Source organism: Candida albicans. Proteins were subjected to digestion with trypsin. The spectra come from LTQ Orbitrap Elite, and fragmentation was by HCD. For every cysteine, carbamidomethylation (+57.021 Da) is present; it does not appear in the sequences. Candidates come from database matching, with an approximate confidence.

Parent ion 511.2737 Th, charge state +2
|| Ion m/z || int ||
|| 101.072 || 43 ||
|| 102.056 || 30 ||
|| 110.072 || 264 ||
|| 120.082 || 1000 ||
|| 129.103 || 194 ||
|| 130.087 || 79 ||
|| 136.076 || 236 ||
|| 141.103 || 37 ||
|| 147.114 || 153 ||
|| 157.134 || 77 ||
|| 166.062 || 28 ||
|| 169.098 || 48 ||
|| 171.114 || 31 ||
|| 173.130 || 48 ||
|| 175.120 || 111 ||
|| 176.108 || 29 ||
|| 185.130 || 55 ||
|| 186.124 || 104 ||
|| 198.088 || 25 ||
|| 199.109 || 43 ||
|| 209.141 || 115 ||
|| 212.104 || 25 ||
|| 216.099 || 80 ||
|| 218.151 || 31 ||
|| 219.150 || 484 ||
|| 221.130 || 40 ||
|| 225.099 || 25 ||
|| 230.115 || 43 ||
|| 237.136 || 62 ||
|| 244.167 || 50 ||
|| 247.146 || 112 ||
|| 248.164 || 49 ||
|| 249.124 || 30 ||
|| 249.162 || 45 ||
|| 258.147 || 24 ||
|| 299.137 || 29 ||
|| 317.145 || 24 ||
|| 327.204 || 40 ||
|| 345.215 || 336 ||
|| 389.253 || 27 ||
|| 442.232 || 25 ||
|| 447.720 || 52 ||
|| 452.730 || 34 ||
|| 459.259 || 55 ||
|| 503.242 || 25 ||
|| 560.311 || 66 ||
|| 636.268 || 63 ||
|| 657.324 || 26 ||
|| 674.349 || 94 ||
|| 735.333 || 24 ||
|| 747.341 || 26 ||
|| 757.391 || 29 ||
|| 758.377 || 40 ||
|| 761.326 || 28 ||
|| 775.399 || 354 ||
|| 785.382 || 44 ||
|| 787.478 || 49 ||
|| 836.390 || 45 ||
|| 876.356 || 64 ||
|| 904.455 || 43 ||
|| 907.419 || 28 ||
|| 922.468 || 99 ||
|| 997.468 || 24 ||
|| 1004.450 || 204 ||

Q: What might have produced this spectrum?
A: VFTNTNPTK (prob. 99%)

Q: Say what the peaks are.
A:
imm F	120.08
a2	219.15
y7	775.40
y3	345.22
y1-18	129.10
y1	147.11
b2	247.15
y8	922.47
y6	674.35
int TN	216.10
y1-17	130.09
y5	560.31
y4	459.26
y2	248.16
y8-18	904.46
int PT	199.11
y7-17	758.38
y3-18	327.20
y4-18^2+	221.13
y8-18^2+	452.73
int PT-28	171.11
int FT	249.12
int TNT-18	299.14
y7-18	757.39
y6-17	657.32
y4-17	442.23
int TN-18	198.09
int NP	212.10
int TNT	317.15

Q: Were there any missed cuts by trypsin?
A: No site was missed.

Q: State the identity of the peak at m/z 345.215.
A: The identity of the m/z 345.215 peak is y3: the last 3 residues (PTK), charge 1+.